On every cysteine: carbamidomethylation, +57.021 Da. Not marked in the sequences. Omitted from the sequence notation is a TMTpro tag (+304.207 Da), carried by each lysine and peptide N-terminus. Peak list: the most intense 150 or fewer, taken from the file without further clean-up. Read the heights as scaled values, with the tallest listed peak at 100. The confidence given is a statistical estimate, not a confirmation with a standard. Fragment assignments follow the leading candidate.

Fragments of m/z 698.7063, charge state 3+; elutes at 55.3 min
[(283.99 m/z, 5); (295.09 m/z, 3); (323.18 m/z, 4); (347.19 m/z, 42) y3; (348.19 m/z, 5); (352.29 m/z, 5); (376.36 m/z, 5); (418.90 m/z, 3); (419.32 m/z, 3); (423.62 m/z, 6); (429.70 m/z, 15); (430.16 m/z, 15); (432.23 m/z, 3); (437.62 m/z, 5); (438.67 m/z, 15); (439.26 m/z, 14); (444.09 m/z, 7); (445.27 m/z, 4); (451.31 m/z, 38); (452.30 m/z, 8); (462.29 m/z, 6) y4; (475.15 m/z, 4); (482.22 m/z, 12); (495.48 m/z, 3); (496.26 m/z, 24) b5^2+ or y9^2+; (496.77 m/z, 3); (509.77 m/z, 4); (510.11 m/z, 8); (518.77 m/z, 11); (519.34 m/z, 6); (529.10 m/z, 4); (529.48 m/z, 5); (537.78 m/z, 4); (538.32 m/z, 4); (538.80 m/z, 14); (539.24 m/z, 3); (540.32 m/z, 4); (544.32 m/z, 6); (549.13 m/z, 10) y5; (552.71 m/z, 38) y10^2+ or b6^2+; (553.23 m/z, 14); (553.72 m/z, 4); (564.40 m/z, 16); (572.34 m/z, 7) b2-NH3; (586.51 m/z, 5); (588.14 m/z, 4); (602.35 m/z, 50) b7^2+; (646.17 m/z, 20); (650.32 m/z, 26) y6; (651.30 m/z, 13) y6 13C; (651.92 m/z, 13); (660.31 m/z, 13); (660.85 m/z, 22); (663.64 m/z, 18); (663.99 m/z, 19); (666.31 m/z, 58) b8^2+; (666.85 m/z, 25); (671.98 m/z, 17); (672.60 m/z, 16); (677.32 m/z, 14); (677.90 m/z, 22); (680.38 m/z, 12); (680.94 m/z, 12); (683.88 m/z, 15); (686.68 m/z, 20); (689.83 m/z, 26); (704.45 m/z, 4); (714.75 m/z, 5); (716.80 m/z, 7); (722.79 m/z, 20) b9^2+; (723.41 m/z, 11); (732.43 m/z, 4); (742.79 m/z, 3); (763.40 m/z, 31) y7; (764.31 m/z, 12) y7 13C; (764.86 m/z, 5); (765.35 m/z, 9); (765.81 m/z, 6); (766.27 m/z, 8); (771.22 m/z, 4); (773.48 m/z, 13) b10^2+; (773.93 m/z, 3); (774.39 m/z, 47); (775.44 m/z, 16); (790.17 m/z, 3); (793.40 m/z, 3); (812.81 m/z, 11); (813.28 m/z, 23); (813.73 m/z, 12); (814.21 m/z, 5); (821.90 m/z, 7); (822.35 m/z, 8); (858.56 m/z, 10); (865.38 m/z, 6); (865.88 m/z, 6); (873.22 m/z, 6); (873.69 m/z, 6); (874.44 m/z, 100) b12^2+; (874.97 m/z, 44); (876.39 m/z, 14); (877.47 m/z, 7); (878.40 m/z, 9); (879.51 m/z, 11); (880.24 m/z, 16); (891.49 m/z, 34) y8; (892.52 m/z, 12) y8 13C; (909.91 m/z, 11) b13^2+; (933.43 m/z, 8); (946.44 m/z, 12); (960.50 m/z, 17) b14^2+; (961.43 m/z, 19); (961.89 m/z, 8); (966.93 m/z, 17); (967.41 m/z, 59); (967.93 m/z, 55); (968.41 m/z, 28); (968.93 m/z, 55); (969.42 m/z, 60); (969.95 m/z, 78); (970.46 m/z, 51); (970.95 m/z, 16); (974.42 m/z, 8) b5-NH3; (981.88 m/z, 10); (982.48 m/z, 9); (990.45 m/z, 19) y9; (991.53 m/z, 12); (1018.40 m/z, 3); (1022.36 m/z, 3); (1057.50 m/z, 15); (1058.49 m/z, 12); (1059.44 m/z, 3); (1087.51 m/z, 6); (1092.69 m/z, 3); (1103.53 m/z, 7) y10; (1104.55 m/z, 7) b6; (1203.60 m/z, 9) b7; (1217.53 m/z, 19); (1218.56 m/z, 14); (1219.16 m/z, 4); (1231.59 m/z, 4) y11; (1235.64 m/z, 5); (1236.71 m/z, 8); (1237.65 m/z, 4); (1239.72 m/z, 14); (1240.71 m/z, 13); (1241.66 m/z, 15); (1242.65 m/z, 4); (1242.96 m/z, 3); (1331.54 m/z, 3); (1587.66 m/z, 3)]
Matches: {"RQNCQLVQLTSDATR": "99%"}
PTMs: only the fixed ones
Calculated monoisotopic mass: 2093.0972 Da
Matched intensity: 27%
Bond coverage: 11 of 14
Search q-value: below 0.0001
Source protein: Transcriptional regulator (KY5_4028, A0A291QC15)
Species: Streptomyces formicae
Observed mass: 2093.097 Da

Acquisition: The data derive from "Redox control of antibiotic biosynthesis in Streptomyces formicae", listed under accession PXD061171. organism=Streptomyces formicae. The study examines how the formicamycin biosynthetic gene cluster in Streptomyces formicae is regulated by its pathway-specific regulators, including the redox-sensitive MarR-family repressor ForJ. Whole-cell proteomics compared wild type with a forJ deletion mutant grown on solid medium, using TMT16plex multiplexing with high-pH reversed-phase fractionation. Conditions of this sample: material: whole-cell biomass; medium: SFM agar; time: 5 days growth. The proteins were cleaved with trypsin. Acquired on Orbitrap Eclipse with CID. Low-resolution MS/MS; allow 0.5 m/z on fragment masses.